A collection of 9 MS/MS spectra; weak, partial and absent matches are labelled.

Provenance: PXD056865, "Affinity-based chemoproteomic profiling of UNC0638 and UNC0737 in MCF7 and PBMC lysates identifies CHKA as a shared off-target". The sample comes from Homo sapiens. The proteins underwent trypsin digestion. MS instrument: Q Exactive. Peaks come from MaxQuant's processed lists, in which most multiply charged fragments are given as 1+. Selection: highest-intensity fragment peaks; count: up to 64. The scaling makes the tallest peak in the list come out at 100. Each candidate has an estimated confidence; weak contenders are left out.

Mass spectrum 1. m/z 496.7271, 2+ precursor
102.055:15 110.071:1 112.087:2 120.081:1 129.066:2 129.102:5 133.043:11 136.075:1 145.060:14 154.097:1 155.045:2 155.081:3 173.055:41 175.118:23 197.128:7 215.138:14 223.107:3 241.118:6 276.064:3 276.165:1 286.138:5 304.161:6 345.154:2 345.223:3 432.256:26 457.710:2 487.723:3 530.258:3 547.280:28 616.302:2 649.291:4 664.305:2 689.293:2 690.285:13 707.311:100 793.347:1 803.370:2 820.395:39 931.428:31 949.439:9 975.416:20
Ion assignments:
175.118 y(1) +R
304.161 y(2) +E
432.256 y(3) +K
547.280 y(4) +D
707.311 y(5) +C(+57.02)
820.395 y(6) +I
173.055 b(1) +(+43.01)-E
286.138 b(2) +I
689.293 b(5) +C(+57.02)DK
530.258 y(4)-NH3
690.285 y(5)-NH3
803.370 y(6)-NH3
145.060 a(1)
487.723 parent-H2O++
276.064 int C(+57.02)D
102.055 Imm-E
112.087 Imm-R-NH3
133.043 Imm-C(cam)
Proposed sequence: (+43.01)-EIC(+57.02)DKER
P(correct): 0.90
Next best: none found
Chemical formula: C38H65N13O16S
Monoisotopic mass: 991.4393 Da
Precursor error: +0.4 ppm
Share of listed intensity explained: 73%
Bond coverage: 6 of 6
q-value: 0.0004
Protein match: Serine/threonine-protein kinase 10 (STK10, O94804)
Taxon: Homo sapiens

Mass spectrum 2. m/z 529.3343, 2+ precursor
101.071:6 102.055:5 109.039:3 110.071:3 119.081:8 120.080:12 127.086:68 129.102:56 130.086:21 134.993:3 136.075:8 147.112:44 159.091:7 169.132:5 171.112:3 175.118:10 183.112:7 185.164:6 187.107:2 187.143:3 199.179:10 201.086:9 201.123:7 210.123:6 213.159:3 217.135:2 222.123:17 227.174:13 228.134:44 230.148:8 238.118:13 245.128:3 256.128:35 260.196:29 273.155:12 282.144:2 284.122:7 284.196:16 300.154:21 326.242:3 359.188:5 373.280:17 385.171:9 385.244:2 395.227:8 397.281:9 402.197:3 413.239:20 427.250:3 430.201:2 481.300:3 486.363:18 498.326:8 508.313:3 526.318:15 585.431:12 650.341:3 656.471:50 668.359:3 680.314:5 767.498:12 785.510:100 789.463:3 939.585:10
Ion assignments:
147.112 y(1) +K
260.196 y(2) +L
373.280 y(3) +L
486.363 y(4) +L
585.431 y(5) +V
656.471 y(6) +A
785.510 y(7) +E
273.155 b(2) +TK(+43.01)
402.197 b(3) +E
129.102 y(1)-H2O
130.086 y(1)-NH3
767.498 y(7)-H2O
939.585 y(8)-NH3
256.128 b(2)-NH3
385.171 b(3)-NH3
668.359 b(6)-NH3
171.112 int AV
185.164 int VL-CO
199.179 int LL-CO
201.086 int EA
213.159 int VL
227.174 int LL
282.144 int EAV-H2O
284.196 int AVL
300.154 int EAV
326.242 int VLL
397.281 int AVLL
413.239 int EAVL
102.055 Imm-E
Proposed sequence: TK(+43.01)EAVLLLK
P(correct): 0.85
Next best: (+43.01)-TKEAVLLLK, probability 0.05
Too few site-determining ions to place the modification firmly.
Chemical formula: C48H88N12O14
Monoisotopic mass: 1056.6543 Da
Precursor error: -0.2 ppm
Share of listed intensity explained: 64%
Bond coverage: 7 of 8
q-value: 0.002
Protein match: Large ribosomal subunit protein uL4 (RPL4, P36578)
Taxon: Homo sapiens

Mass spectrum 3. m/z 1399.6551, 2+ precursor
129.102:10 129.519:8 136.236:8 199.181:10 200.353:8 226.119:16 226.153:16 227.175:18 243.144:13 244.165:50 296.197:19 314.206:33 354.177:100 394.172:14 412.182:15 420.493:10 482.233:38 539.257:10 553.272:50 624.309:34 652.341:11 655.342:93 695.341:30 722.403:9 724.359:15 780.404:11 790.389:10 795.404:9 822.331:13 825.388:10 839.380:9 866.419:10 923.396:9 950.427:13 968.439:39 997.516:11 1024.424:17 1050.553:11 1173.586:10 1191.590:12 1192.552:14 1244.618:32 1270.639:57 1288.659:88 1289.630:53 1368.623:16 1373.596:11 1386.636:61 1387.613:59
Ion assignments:
244.165 y(2) +PK
655.342 y(6)
822.331 y(7) +S(+79.97)
923.396 y(8) +T
1024.424 y(9) +T
1386.636 y(13)
227.175 b(2) +LL
314.206 b(3) +S
997.516 b(11)
129.102 y(1)-H2O
226.153 y(2)-H2O
724.359 y(7)-H3PO4
1191.590 y(12)-H3PO4
1288.659 y(13)-H3PO4
1368.623 y(13)-H2O
296.197 b(3)-H2O
652.341 b(7)-H2O
780.404 b(8)-H2O
1050.553 b(12)-H2O
199.181 a(2)
226.119 int QP
354.177 int PGAQ
412.182 int PEGQ
482.233 int PGAQGA
Proposed sequence: LLSMPGAQGAAAAGSEPPPATTS(+79.97)PEGQPK
P(correct): 0.90
Next best: none found
Chemical formula: C116H189N32O44PS
Monoisotopic mass: 2797.2994 Da
Precursor error: -1.3 ppm
Share of listed intensity explained: 57%
Bond coverage: 9 of 28
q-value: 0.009
Protein match: Histone-lysine N-methyltransferase EHMT2 (EHMT2, Q96KQ7)
Taxon: Homo sapiens

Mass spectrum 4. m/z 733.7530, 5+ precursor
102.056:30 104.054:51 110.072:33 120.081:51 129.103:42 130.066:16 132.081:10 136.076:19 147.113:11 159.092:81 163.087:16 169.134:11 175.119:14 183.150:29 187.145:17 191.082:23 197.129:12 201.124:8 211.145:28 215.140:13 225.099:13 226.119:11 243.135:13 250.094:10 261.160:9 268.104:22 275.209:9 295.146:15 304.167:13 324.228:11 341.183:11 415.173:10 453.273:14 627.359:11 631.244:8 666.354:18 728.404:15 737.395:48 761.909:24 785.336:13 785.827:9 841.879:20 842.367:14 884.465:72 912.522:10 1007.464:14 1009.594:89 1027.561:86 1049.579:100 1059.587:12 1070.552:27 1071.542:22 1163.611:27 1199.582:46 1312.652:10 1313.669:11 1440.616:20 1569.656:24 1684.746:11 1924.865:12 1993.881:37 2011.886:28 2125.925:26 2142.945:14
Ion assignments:
147.113 y(1) +K
275.209 y(2) +K
666.354 y(5) +NNY
737.395 y(6) +A
884.465 y(7) +F
1070.552 y(8) +W
1199.582 y(9) +E
1312.652 y(10) +L
761.909 y(12)++ +PL
268.104 b(2) +(+43.01)-SH
415.173 b(3) +F
631.244 b(5) +TD
1440.616 b(12)
1569.656 b(13) +E
785.336 b(13)++
841.879 b(14)++ +L
1924.865 b(16) +IE
2011.886 b(17) +S
2142.945 b(18) +M
129.103 y(1)-H2O
250.094 b(2)-H2O
1993.881 b(17)-H2O
2125.925 b(18)-NH3
183.150 int PL-CO
211.145 int PL
215.140 int EL-CO
243.135 int EL
324.228 int PLL
453.273 int PLLE
102.056 Imm-E
104.054 Imm-M
110.072 Imm-H
120.081 Imm-F
136.076 Imm-Y
159.092 Imm-W
Proposed sequence: (+43.01)-SHFTDKETGQEHELIESMPLLEWFANNYKK
P(correct): 0.80
Next best: other, probability 0.20

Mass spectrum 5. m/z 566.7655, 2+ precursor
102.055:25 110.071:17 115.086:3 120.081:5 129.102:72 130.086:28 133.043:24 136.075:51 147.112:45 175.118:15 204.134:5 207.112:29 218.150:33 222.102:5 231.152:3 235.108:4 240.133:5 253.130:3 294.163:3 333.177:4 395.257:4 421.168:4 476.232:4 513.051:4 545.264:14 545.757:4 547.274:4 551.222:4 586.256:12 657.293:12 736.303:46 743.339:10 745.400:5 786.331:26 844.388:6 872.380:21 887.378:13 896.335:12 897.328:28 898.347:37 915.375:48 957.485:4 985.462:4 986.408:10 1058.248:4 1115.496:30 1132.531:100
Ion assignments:
147.112 y(1) +K
218.150 y(2) +A
476.232 y(4) +EE
547.274 y(5) +A
586.256 b(4)
657.293 b(5) +A
786.331 b(6) +E
915.375 b(7) +E
986.408 b(8) +A
129.102 y(1)-H2O
130.086 y(1)-NH3
898.347 b(7)-NH3
887.378 a(7)
102.055 Imm-E
Proposed sequence: (+43.01)-ERQEAEEAK
P(correct): 0.30
Next best: other, probability 0.70

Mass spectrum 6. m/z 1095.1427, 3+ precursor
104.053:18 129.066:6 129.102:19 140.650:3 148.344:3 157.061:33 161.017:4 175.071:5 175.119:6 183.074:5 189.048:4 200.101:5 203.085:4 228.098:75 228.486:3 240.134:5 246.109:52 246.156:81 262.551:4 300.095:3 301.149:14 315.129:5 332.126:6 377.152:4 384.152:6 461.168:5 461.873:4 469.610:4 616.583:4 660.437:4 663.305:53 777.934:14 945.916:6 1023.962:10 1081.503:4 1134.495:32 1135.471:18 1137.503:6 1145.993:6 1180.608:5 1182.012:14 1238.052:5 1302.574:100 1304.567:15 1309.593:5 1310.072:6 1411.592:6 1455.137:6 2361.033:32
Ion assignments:
175.119 y(1) +R
246.156 y(2) +A
663.305 y(7)
1302.574 y(13)
945.916 y(18)++
1023.962 y(20)++ +GV
2361.033 y(23) +AEN
1309.593 y(26)++ +GSL
175.071 b(2) +SS
246.109 b(3) +A
377.152 b(4) +M
157.061 b(2)-H2O
228.098 b(3)-H2O
203.085 int AM
315.129 int AEN
332.126 int MAE
461.168 int MAEE
104.053 Imm-M
Proposed sequence: SSAMSSDGSLAENGVMAEEKPAPQMN(+0.98)GSTGDAR
P(correct): 0.90
Next best: none found
Chemical formula: C129H211N39O55S3
Monoisotopic mass: 3282.4075 Da
Precursor error: -0.4 ppm
Share of listed intensity explained: 68%
Bond coverage: 11 of 32
Protein match: Constitutive coactivator of PPAR-gamma-like protein 1 (FAM120A, Q9NZB2)
Taxon: Homo sapiens

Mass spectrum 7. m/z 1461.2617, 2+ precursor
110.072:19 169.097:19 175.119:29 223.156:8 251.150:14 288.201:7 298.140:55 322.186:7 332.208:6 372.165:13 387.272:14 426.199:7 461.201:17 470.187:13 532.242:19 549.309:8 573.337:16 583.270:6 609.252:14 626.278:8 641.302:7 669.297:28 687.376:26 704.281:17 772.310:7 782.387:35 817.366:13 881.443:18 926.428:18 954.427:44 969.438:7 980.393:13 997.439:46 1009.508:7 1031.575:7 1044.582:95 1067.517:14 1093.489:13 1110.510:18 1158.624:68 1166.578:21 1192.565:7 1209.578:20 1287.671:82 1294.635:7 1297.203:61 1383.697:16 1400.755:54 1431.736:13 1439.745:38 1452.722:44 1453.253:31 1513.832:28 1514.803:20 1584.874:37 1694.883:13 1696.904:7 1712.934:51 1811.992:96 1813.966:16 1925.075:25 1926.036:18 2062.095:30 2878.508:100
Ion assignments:
175.119 y(1) +R
288.201 y(2) +I
387.272 y(3) +V
573.337 y(5) +GE
687.376 y(6) +N
1044.582 y(9) +PFL
1158.624 y(10) +N
1287.671 y(11) +E
1400.755 y(12) +I
1513.832 y(13) +I
1584.874 y(14) +A
1712.934 y(15) +Q
1811.992 y(16) +V
1925.075 y(17) +L
1031.575 y(18)++ +H
1297.203 y(23)++
426.199 b(4)
626.278 b(6) +AE
997.439 b(9) +YAH
1110.510 b(10) +L
1209.578 b(11) +V
1166.578 b(21)-NH3++
969.438 a(9)
169.097 int PA
223.156 int HL-CO
251.150 int HL
298.140 int PAE
322.186 int AHL
372.165 int YAH
461.201 int PAEY
532.242 int PAEYA
669.297 int PAEYAH
110.072 Imm-H
Proposed sequence: (+43.01)-LGDPAEYAHLVQAIIENPFLNGEVIR
P(correct): 0.70
Next best: other, probability 0.30

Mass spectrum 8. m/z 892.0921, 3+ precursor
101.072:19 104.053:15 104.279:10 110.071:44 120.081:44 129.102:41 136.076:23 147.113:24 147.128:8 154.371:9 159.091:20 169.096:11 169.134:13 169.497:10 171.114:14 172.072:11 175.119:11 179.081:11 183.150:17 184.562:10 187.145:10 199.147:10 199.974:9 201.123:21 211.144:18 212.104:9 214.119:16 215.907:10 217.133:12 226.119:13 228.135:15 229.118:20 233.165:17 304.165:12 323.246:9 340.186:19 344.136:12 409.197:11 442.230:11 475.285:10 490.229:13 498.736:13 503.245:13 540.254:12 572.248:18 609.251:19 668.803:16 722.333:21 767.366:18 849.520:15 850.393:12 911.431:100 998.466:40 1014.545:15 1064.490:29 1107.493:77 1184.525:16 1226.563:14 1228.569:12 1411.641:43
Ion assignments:
147.113 y(1) +K
409.197 y(3) +MM
572.248 y(4) +Y
911.431 y(7) +PLE
998.466 y(8) +S
1226.563 y(10) +DL
344.136 b(2) +(+43.01)-YH
609.251 b(4) +QH
722.333 b(5) +L
850.393 b(6) +Q
490.229 b(7)++ +E
1107.493 b(8) +Q
129.102 y(1)-H2O
179.081 a(1)
340.186 int PLE
503.245 int PLEY
101.072 Imm-Q
104.053 Imm-M
110.071 Imm-H
136.076 Imm-Y
Proposed sequence: (+43.01)-YHQHLQEQLDLDLSPLEYMMK
P(correct): 0.85
Next best: other, probability 0.15
Chemical formula: C118H180N30O37S2
Monoisotopic mass: 2673.2567 Da
Precursor error: -0.8 ppm
Share of listed intensity explained: 48%
Bond coverage: 12 of 20
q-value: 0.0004
Protein match: ATP-binding cassette sub-family F member 2 (ABCF2, Q9UG63)
Taxon: Homo sapiens

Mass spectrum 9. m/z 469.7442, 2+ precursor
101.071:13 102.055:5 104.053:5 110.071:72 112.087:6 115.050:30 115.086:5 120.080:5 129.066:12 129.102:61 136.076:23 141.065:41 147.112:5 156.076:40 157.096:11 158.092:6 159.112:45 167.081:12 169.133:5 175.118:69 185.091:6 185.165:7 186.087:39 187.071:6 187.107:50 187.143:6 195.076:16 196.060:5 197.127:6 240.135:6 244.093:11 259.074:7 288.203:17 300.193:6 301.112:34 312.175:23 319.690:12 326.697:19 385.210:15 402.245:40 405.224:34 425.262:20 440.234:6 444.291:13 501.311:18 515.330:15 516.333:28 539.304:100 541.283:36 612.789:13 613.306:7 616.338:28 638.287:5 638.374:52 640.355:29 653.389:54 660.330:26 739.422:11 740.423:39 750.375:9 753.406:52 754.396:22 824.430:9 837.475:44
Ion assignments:
156.076 y(1) +H
312.175 y(2) +R
425.262 y(3) +I
539.304 y(4) +N
638.374 y(5) +V
319.690 y(5)++
753.406 y(6) +D
824.430 y(7) +A
115.050 b(2) +GG
186.087 b(3) +A
301.112 b(4) +D
158.092 a(3)
244.093 int GAD
110.071 Imm-H
112.087 Imm-R-NH3
Proposed sequence: GGADVNIRH
P(correct): 0.99
Next best: none found
Chemical formula: C38H63N15O13
Monoisotopic mass: 937.4730 Da
Precursor error: +0.9 ppm
Share of listed intensity explained: 34%
Bond coverage: 7 of 8
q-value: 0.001
Protein match: U1 small nuclear ribonucleoprotein 70 kDa (SNRNP70, P08621)
Taxon: Homo sapiens